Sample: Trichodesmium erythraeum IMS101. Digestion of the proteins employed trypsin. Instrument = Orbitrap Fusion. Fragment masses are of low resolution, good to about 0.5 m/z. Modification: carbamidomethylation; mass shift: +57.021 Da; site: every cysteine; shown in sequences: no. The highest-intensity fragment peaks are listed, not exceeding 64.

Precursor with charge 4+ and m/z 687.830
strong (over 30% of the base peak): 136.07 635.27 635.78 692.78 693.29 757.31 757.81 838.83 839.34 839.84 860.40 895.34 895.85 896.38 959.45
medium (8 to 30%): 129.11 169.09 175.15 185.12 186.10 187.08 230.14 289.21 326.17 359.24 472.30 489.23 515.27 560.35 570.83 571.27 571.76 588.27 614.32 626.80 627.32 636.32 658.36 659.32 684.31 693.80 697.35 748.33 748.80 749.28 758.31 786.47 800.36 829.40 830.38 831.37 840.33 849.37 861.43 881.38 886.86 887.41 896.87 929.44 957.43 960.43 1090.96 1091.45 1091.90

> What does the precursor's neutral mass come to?
Multiplying (m/z − 1.00728) by 4 gives a neutral mass of 2747.291 Da.

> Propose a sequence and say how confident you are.
DAGKPVEYVLYEDEGHGFARPENR, 99%

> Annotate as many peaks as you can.
175.15: y(1)+
289.21: y(2)+
515.27: y(4)+
570.83: y(10)++
635.27: y(11)++
692.78: y(12)++
757.81: y(13)++
839.34: y(14)++
895.85: y(15)++
1091.45: y(18)++
697.35: b(7)+
860.40: b(8)+
959.45: b(9)+
929.44: y(8)-NH3+
169.09: b(2)-H2O+
136.07: immonium Y
861.43: b(8)+ iso1
960.43: b(9)+ iso1

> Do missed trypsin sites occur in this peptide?
Missed cleavages: none.